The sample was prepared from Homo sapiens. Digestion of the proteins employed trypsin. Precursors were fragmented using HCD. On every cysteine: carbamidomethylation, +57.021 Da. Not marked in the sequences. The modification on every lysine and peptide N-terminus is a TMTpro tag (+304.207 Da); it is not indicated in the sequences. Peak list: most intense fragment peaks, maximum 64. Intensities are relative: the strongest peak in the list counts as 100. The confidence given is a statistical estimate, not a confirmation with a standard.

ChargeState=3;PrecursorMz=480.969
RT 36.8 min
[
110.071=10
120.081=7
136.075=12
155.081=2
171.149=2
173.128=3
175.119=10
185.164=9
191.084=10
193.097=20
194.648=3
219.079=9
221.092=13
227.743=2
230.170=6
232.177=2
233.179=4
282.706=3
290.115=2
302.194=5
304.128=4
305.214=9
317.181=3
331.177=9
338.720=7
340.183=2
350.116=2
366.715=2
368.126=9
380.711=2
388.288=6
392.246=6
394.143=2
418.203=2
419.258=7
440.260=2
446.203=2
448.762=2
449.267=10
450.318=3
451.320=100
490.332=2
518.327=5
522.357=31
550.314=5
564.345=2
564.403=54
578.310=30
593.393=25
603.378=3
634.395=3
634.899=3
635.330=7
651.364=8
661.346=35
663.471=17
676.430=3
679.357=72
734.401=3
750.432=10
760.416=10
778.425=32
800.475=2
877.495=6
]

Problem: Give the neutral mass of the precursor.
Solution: Result 1439.885 Da; calc: (m/z − 1.00728) × 3.

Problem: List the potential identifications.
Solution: SGETVVLK
Match probability: 0.99
Alternatives: nothing close

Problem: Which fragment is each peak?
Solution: 451.320 -> y1, 564.403 -> y2, 282.706 -> y2²⁺, 663.471 -> y3, 392.246 -> b1, 449.267 -> b2, 578.310 -> b3, 679.357 -> b4, 778.425 -> b5, 877.495 -> b6, 661.346 -> b4-H2O, 760.416 -> b5-H2O, 550.314 -> a3, 651.364 -> a4, 750.432 -> a5, 305.214 -> whole tag

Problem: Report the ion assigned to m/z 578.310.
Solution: m/z 578.310, ion b3, the first 3 residues (SGE), charge 1+.